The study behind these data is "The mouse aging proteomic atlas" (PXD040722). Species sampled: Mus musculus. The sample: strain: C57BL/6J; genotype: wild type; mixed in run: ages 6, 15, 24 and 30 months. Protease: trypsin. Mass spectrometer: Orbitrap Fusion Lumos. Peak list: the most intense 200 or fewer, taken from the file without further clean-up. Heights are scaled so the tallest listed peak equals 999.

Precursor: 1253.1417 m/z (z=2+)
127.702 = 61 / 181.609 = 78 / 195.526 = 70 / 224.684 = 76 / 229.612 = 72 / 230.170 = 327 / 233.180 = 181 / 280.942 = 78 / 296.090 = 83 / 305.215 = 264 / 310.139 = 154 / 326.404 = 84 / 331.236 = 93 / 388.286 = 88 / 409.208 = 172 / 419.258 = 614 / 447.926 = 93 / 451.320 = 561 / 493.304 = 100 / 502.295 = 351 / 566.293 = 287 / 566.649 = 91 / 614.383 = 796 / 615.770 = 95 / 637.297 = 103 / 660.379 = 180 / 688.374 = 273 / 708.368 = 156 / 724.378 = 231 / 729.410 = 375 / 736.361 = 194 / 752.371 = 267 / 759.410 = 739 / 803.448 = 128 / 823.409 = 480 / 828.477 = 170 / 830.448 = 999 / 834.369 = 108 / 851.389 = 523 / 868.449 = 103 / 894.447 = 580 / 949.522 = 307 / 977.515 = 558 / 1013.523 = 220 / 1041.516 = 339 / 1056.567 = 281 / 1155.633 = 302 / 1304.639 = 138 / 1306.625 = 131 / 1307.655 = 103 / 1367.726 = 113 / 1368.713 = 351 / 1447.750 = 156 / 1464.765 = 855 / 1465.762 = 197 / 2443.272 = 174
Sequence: [+304.2071]-NM[+15.9949]WAAFPPDVGGNVDYK[+304.2071]
Assignment confidence: high
Mods: a TMTpro tag on the N-terminus, oxidation on M2 and a TMTpro tag on K17 | Monoisotopic mass: 2504.2655 Da | Matched intensity: 70% | Bond coverage: 12 of 16 | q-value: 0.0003 | Measured neutral mass: 2504.269 Da | Stretches of unproven order: P7-D9, G11-N13
Assigned peaks: b5-CH4SO 830.448, y11 1464.765, y2 614.383, b4-CH4SO 759.410, b1 419.258, b5 894.447, y1 451.320, b6-CH4SO 977.515, b4 823.409, y3 729.410, b2-CH4SO 502.295, b6 1041.516, y8 1155.633, b2 566.293, y7 1056.567, b3-CH4SO 688.374, b3 752.371, cleaved tag 305.215, a3 724.378, a6 1013.523, y11 M+1 1465.762, int(PPDV) 409.208, y4 828.477, y11-NH3 1447.750, int(PPD) 310.139, y14-H2O^2 868.449